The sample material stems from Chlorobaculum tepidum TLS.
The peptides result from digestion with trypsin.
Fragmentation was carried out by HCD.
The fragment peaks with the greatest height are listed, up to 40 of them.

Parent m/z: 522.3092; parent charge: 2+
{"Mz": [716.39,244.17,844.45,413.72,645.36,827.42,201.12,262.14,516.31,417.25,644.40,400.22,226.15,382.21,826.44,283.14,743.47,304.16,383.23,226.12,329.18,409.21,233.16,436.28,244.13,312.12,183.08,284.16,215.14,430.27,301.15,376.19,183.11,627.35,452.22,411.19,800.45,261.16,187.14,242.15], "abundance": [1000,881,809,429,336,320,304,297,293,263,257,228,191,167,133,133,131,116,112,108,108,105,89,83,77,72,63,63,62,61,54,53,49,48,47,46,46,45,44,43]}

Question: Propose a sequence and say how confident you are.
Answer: GDKVTISVPK
How sure: secure, 99%

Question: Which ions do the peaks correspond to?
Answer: 226.15 = y2-H2O; 244.17 = y2; 283.14 = b3-H2O; 284.16 = internal SVP; 301.15 = b3; 382.21 = b4-H2O; 400.22 = b4; 430.27 = y4; 436.28 = y8++; 644.40 = y6; 743.47 = y7; 800.45 = b8

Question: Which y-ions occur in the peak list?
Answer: y2, y4, y6, y7 and y8.